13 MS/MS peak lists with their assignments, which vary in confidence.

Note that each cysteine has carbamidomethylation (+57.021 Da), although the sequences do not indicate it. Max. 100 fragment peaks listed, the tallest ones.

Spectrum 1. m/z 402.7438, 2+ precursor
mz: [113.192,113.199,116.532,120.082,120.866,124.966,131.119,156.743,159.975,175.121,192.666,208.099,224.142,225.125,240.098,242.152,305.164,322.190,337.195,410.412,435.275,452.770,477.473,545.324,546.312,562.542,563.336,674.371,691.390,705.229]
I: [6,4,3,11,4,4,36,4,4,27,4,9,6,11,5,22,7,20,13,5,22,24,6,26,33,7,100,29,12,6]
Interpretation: LQQLFR
Conf.: 99%
Alternative assignments: -
Ions assigned: y1 at 175.12 | y2 at 322.19 | y3 at 435.28 | y4 at 563.34 | y5 at 691.39 | b2 at 242.15 | y2-NH3 at 305.16 | y4-H2O at 545.32 | y4-NH3 at 546.31 | y5-NH3 at 674.37 | b2-H2O at 224.14 | b2-NH3 at 225.13 | imm F at 120.08

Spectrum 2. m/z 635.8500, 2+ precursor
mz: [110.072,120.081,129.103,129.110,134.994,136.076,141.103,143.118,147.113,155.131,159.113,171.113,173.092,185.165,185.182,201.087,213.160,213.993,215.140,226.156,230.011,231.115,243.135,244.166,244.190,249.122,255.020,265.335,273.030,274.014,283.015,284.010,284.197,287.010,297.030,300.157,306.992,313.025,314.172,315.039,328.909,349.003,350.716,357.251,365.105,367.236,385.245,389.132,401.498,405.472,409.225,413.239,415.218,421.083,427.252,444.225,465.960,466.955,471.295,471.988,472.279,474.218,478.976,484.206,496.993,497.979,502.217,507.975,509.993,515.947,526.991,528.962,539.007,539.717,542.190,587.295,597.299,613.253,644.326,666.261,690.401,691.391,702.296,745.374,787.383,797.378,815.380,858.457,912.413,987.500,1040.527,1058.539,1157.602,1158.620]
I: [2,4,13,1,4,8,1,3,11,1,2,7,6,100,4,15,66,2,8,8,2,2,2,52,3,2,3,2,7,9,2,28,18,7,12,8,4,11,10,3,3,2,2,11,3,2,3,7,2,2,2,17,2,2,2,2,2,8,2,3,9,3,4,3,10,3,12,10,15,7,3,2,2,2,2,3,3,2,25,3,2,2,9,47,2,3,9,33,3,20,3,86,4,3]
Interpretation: IVAELTGDN[Deamidated]IPK
Conf.: 99%
Alternative assignments: -
Ions assigned: y1 at 147.11 | y2 at 244.17 | y3 at 357.25 | y4 at 472.28 | y6 at 644.33 | y7 at 745.37 | y8 at 858.46 | y9 at 987.50 | y10 at 1058.54 | y11 at 1157.60 | b2 at 213.16 | b3 at 284.20 | b4 at 413.24 | y1-H2O at 129.10 | y2-H2O at 226.16 | y10-H2O at 1040.53 | a2 at 185.17 | a4 at 385.25 | int(VA-CO) at 143.12 | int(VA) at 171.11 | int(AE-CO) at 173.09 | int(AE) at 201.09 | int(LT) at 215.14 | int(EL) at 243.14 | int(VAE) at 300.16 | int(AEL) at 314.17 | int(TGDN[Deamidated]) at 389.13 | int(AELT) at 415.22

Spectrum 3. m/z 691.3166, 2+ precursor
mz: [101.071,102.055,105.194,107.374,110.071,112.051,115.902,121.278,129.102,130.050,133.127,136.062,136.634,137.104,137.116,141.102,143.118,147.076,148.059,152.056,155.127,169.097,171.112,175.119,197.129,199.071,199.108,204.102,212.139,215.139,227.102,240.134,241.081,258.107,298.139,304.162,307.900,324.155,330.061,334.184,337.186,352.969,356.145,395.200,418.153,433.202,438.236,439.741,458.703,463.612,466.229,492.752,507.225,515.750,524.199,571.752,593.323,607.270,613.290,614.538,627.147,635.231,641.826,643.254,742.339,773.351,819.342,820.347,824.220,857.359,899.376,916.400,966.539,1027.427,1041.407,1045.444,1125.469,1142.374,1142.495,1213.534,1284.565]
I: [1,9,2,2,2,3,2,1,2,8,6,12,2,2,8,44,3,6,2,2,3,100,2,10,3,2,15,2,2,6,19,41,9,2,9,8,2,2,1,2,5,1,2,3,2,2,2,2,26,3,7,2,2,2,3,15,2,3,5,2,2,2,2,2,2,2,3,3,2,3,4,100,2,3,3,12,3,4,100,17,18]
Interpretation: PAAPEPEEQEER
Conf.: 99%
Alternative assignments: -
Ions assigned: y1 at 175.12 | y2 at 304.16 | y3 at 433.20 | y6 at 819.34 | y7 at 916.40 | y7++ at 458.70 | y8 at 1045.44 | y9 at 1142.50 | y9++ at 571.75 | y10 at 1213.53 | y10++ at 607.27 | y11 at 1284.57 | b2 at 169.10 | b3 at 240.13 | b4 at 337.19 | b5 at 466.23 | y7-NH3 at 899.38 | y8-H2O at 1027.43 | y9-NH3 at 1125.47 | a2 at 141.10 | a3 at 212.14 | a5 at 438.24 | int(PE-CO) at 199.11 | int(PE) at 227.10 | int(EQ) at 258.11 | int(APE) at 298.14 | int(PEP) at 324.16 | int(EPE) at 356.15 | imm Q at 101.07 | imm E at 102.06

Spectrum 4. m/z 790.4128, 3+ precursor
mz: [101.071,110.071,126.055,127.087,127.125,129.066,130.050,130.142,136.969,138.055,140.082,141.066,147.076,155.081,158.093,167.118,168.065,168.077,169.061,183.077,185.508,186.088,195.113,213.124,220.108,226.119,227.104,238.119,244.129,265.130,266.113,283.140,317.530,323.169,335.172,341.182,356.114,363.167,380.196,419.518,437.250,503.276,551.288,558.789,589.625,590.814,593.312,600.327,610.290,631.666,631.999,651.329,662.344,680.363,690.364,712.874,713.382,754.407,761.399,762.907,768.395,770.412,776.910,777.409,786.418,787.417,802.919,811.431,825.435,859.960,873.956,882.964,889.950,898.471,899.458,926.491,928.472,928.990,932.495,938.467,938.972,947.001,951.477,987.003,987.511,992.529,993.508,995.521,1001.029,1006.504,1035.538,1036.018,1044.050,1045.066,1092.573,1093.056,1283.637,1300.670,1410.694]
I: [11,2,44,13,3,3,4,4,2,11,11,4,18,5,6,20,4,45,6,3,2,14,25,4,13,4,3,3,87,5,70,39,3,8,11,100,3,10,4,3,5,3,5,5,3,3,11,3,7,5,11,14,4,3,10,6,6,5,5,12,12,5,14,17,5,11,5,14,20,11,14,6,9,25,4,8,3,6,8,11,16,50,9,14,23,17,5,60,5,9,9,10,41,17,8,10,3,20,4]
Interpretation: QGPPPPPQGGRPPRPAQGQQPPQ
Conf.: 90%
Alternative assignments: -
Ions assigned: y1 at 147.08 | y2 at 244.13 | y3 at 341.18 | y12 at 1300.67 | y17++ at 898.47 | y18++ at 947.00 | y19++ at 995.52 | y20++ at 1044.05 | y21++ at 1092.57 | b2 at 186.09 | b3 at 283.14 | b4 at 380.20 | y1-H2O at 129.07 | y1-NH3 at 130.05 | y2-H2O at 226.12 | y2-NH3 at 227.10 | y3-H2O at 323.17 | y12-NH3 at 1283.64 | y15-NH3++ at 777.41 | y17-NH3++ at 889.95 | y19-NH3++ at 987.00 | y20-NH3++ at 1035.54 | b2-H2O at 168.08 | b2-NH3 at 169.06 | b3-H2O at 265.13 | b3-NH3 at 266.11 | b4-NH3 at 363.17 | b20-NH3++ at 1006.50 | a1 at 101.07 | a2 at 158.09 | int(GP-CO) at 127.09 | int(GP) at 155.08 | int(PP-CO) at 167.12 | int(PP) at 195.11 | int(PPQGGR) at 593.31 | y19-NH3++ isotope at 987.51

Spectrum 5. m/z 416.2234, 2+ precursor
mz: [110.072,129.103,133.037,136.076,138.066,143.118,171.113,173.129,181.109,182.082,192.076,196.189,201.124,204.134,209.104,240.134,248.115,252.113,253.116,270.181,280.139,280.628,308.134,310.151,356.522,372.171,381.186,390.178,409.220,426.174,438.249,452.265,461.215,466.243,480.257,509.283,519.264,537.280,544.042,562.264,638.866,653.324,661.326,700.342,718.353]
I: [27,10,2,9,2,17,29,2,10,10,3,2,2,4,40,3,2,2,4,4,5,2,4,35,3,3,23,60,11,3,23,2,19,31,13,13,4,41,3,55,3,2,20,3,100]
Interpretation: LGVTAHAY
Conf.: 99%
Alternative assignments: -
Ions assigned: y1 at 182.08 | y2 at 253.12 | y3 at 390.18 | y4 at 461.22 | y5 at 562.26 | y6 at 661.33 | y7 at 718.35 | b2 at 171.11 | b3 at 270.18 | y7-H2O at 700.34 | a2 at 143.12 | int(VT-CO) at 173.13 | int(AH-CO) at 181.11 | int(VT) at 201.12 | int(AH) at 209.10 | int(AHA) at 280.14 | int(TAH) at 310.15 | int(TAHA) at 381.19 | int(VTAH) at 409.22 | imm H at 110.07 | imm Y at 136.08

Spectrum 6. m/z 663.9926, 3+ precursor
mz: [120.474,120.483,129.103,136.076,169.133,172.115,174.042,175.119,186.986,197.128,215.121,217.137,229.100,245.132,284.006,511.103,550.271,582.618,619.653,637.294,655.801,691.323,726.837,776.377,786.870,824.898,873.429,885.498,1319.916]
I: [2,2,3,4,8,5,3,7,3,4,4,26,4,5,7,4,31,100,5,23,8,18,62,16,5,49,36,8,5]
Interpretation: MLPPVAASSLRN[Deamidated]DSSSSNR
Conf.: 85%
Alternative assignments: -
Ions assigned: y1 at 175.12 | y6 at 637.29 | y12++ at 655.80 | y13++ at 691.32 | y14++ at 726.84 | y15++ at 776.38 | y16++ at 824.90 | y16+++ at 550.27 | y17++ at 873.43 | y17+++ at 582.62 | b2 at 245.13 | a2 at 217.14 | int(PV-CO) at 169.13 | int(PV) at 197.13

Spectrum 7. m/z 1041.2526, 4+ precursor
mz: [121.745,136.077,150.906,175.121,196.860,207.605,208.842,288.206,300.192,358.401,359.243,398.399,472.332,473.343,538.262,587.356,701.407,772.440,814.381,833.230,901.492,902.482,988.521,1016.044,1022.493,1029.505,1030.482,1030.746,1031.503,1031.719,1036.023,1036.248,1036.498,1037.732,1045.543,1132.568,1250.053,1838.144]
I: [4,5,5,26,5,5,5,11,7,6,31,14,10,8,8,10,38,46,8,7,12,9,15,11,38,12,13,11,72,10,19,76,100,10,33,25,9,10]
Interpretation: DN[Deamidated]IVDYAQRLSETLPEQLCVFYFLNSGSEANDLALR
Conf.: 25%
Alternative assignments: DNIVDYAQRLSETLPEQLCVFYFLN[Deamidated]SGSEANDLALR (prob. 20%); DNIVDYAQRLSETLPEQ[Deamidated]LCVFYFLNSGSEANDLALR (prob. 15%); DNIVDYAQRLSETLPEQLCVFYFLNSGSEANDLALR at M+1 (prob. 15%)
Ions assigned for the first candidate: y1 at 175.12 | y2 at 288.21 | y3 at 359.24 | y4 at 472.33 | y5 at 587.36 | y6 at 701.41 | y7 at 772.44 | y8 at 901.49 | y9 at 988.52 | y10 at 1045.54 | y11 at 1132.57 | y18-H2O++ at 1029.51 | imm Y at 136.08

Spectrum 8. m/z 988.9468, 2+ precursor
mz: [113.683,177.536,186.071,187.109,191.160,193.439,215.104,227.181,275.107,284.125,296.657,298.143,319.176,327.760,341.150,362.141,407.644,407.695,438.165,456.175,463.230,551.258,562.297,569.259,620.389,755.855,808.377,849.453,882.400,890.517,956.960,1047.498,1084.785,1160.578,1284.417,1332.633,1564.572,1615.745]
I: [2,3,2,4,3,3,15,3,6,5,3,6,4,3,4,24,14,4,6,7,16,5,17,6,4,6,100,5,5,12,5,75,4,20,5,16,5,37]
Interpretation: DVM[Oxidation]PGEGDLPQMEVGSGSR
Conf.: 90%
Alternative assignments: -
Ions assigned: y3 at 319.18 | y5 at 463.23 | y6 at 562.30 | y10 at 1047.50 | y11 at 1160.58 | y13 at 1332.63 | y16 at 1615.75 | y16++ at 808.38 | b2 at 215.10 | b3 at 362.14 | b3-CH4SO at 298.14 | a2 at 187.11 | int(PGE) at 284.13 | int(PGEG) at 341.15 | int(PGEGD) at 456.18 | int(PGEGDL) at 569.26

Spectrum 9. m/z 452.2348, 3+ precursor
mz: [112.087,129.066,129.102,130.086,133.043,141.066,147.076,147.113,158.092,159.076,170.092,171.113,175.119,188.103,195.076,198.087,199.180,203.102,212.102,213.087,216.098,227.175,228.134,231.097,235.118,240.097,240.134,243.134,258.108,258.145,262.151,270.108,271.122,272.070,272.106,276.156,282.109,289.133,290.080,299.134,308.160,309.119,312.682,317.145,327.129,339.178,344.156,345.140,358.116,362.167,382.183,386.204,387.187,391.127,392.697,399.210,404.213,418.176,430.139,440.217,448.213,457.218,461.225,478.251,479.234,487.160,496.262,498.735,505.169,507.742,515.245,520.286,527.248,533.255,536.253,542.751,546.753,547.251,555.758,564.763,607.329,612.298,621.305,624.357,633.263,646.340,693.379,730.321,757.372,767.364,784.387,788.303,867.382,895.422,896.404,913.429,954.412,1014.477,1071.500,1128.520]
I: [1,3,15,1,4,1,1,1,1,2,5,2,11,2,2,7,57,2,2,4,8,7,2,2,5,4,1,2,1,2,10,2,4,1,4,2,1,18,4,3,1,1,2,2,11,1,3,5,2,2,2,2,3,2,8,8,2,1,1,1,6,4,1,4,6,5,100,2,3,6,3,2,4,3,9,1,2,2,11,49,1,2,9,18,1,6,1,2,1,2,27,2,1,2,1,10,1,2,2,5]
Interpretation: IIGGTECKPHSR
Conf.: 99%
Alternative assignments: -
Ions assigned: y1 at 175.12 | y2 at 262.15 | y3 at 399.21 | y4 at 496.26 | y5 at 624.36 | y5++ at 312.68 | y6 at 784.39 | y6++ at 392.70 | y7 at 913.43 | y7++ at 457.22 | y8 at 1014.48 | y8++ at 507.74 | y9 at 1071.50 | y9++ at 536.25 | y10 at 1128.52 | y10++ at 564.76 | y11++ at 621.31 | b2 at 227.18 | y1-NH3 at 158.09 | y3-NH3 at 382.18 | y4-H2O at 478.25 | y4-NH3 at 479.23 | y5-NH3 at 607.33 | y6-NH3 at 767.36 | y7-H2O at 895.42 | y7-NH3 at 896.40 | y7-H2O++ at 448.21 | y8-H2O++ at 498.74 | y9-H2O++ at 527.25 | y10-H2O++ at 555.76 | y11-H2O++ at 612.30 | a2 at 199.18 | int(GT-H2O) at 141.07 | int(GT) at 159.08 | int(IG) at 171.11 | int(GGT-H2O) at 198.09 | int(TE-CO) at 203.10 | int(TE-H2O) at 213.09 | int(GGT) at 216.10 | int(IGG) at 228.13 | int(TE) at 231.10 | int(PH) at 235.12 | int(EC-H2O) at 272.07 | int(CK) at 289.13 | int(EC) at 290.08 | int(GGTE) at 345.14 | int(TEC) at 391.13 | int(ECK) at 418.18 | imm R-NH3 at 112.09 | imm C(cam) at 133.04

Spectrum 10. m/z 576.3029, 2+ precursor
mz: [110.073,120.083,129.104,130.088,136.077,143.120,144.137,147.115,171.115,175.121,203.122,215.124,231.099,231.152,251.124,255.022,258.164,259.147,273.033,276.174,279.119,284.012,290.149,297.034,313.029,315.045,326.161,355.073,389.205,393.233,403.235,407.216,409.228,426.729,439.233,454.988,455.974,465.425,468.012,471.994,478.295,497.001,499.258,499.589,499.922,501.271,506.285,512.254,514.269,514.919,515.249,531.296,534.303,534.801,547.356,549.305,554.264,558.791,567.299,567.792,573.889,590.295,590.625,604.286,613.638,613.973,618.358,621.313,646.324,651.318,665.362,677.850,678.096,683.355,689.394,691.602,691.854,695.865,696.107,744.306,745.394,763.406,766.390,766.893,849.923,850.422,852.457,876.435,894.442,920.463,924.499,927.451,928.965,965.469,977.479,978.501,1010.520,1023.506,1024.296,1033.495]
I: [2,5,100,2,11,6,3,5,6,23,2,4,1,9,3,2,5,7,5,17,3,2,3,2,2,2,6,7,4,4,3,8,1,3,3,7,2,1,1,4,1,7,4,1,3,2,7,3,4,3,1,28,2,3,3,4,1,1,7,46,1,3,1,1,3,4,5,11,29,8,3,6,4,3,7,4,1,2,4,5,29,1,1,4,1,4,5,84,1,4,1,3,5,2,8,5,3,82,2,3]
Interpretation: KFMVDQLDR
Conf.: 99%
Alternative assignments: -
Ions assigned: y1 at 175.12 | y2 at 290.15 | y3 at 403.24 | y4 at 531.30 | y5 at 646.32 | y6 at 745.39 | y7 at 876.44 | y8 at 1023.51 | y8++ at 512.25 | b2 at 276.17 | b3 at 407.22 | b4 at 506.29 | b5 at 621.31 | b8 at 977.48 | y4-NH3 at 514.27 | b2-H2O at 258.16 | b2-NH3 at 259.15 | b3-H2O at 389.21 | b5-NH3 at 604.29 | parent-H2O++ at 567.30 | parent-NH3++ at 567.79 | int(FM-CO) at 251.12 | int(FM) at 279.12 | imm F at 120.08

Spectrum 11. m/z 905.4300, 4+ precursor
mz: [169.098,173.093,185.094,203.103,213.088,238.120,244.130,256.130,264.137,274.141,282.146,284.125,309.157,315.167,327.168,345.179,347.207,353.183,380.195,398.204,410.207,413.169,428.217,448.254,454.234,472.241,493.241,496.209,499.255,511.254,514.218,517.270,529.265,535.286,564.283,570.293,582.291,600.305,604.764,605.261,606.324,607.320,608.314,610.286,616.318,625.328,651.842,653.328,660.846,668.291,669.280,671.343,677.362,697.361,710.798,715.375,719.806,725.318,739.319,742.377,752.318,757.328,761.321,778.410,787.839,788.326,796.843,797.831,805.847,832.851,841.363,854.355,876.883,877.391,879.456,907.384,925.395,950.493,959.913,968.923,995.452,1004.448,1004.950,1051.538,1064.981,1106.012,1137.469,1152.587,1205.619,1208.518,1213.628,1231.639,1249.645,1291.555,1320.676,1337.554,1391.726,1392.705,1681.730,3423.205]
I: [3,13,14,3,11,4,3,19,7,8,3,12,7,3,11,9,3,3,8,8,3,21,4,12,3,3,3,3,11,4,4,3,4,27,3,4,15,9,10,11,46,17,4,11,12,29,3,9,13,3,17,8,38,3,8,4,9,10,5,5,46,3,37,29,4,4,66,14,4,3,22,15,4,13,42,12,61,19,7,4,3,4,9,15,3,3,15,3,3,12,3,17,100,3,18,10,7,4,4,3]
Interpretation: PATGPADDEAPDAETTAAATTATTAAPTTATTAASTTAR
Conf.: 95%
Alternative assignments: -
Ions assigned: y3 at 347.21 | y4 at 448.25 | y5 at 535.29 | y6 at 606.32 | y7 at 677.36 | y8 at 778.41 | y9 at 879.46 | y10 at 950.49 | y11 at 1051.54 | y12 at 1152.59 | y13 at 1249.65 | y13++ at 625.33 | y14 at 1320.68 | y14++ at 660.85 | y15 at 1391.73 | b2 at 169.10 | b4 at 327.17 | b7 at 610.29 | b8 at 725.32 | b9 at 854.36 | b10 at 925.40 | b12 at 1137.47 | b13 at 1208.52 | b14 at 1337.55 | b18 at 1681.73 | y5-H2O at 517.27 | y13-H2O at 1231.64 | y13-H2O++ at 616.32 | y14-H2O++ at 651.84 | b4-H2O at 309.16 | b10-H2O at 907.38 | b11-H2O at 1004.45 | a7 at 582.29 | int(AT) at 173.09 | int(PD-CO) at 185.09 | int(TT) at 203.10 | int(PD) at 213.09 | int(TGP-H2O) at 238.12 | int(TAA) at 244.13 | int(TGP) at 256.13 | int(TTA) at 274.14 | int(PAD) at 284.13 | int(TAAA) at 315.17 | int(TTAA) at 345.18 | int(DEAP) at 413.17 | int(PTTAT) at 472.24 | int(PDAET) at 514.22

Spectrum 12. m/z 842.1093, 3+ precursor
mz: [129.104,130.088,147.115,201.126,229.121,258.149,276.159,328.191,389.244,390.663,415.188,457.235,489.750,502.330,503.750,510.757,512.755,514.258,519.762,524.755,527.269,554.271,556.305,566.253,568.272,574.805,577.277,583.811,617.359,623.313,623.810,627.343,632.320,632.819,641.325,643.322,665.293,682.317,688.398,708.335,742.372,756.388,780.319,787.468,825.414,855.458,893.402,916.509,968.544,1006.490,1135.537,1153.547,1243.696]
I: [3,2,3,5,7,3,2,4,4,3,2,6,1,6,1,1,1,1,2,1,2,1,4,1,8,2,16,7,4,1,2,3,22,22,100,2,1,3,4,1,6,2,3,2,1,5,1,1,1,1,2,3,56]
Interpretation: AKIFGIQSFCKDLVEVADILEK at M+1
Conf.: 60%
Alternative assignments: AKIFGIQ[Deamidated]SFCKDLVEVADILEK (prob. 25%)
Either deamidation, or the instrument picked a heavier isotope.
Ions assigned for the first candidate: y1 at 147.12 | y2 at 276.16 | y3 at 389.24 | y4 at 502.33 | y5 at 617.36 | y6 at 688.40 | y7 at 787.47 | y8 at 916.51 | y11 at 1243.70 | y1-H2O at 129.10 | y1-NH3 at 130.09 | y2-H2O at 258.15 | int(DLV) at 328.19 | int(EVAD) at 415.19 | int(DLVE) at 457.24

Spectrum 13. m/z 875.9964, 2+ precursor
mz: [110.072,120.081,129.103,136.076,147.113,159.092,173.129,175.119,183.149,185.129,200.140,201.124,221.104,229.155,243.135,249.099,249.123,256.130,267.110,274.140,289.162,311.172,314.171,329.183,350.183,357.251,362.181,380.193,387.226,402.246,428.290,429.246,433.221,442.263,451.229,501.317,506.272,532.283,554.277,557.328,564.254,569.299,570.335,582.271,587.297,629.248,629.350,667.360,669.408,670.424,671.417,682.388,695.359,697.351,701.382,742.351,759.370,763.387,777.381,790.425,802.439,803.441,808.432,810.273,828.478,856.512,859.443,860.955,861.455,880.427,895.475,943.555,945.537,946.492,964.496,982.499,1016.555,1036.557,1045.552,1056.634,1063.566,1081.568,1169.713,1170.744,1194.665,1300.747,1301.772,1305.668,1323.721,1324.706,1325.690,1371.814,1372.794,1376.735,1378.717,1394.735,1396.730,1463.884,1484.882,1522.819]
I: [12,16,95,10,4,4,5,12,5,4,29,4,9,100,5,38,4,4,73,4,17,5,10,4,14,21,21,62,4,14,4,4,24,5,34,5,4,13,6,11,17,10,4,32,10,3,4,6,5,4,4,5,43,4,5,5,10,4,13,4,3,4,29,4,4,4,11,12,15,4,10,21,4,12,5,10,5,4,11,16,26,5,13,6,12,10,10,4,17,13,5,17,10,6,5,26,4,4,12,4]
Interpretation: EHLAMLLSSVLEAKPL
Conf.: 99%
Alternative assignments: -
Ions assigned: y2 at 229.16 | y3 at 357.25 | y4 at 428.29 | y5 at 557.33 | y6 at 670.42 | y8 at 856.51 | y9 at 943.56 | y10 at 1056.63 | y11 at 1169.71 | y12 at 1300.75 | y13 at 1371.81 | y14 at 1484.88 | b2 at 267.11 | b3 at 380.19 | b4 at 451.23 | b5 at 582.27 | b6 at 695.36 | b7 at 808.43 | b8 at 895.48 | b9 at 982.50 | b10 at 1081.57 | b11 at 1194.67 | b12 at 1323.72 | b13 at 1394.74 | b14 at 1522.82 | b2-H2O at 249.10 | b3-H2O at 362.18 | b4-H2O at 433.22 | b5-H2O at 564.25 | b7-H2O at 790.43 | b9-H2O at 964.50 | b10-H2O at 1063.57 | b10-H2O++ at 532.28 | b12-H2O at 1305.67 | b13-H2O at 1376.74 | a5 at 554.28 | a6 at 667.36 | int(LS-CO) at 173.13 | int(LA) at 185.13 | int(AK) at 200.14 | int(LS) at 201.12 | int(LE) at 243.14 | int(SSV-H2O) at 256.13 | int(SSV) at 274.14 | int(EAK-H2O) at 311.17 | int(LEA) at 314.17 | int(EAK) at 329.18 | int(LSSV) at 387.23 | imm H at 110.07

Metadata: The sample was sourced from Homo sapiens. Precursor fragmentation: HCD.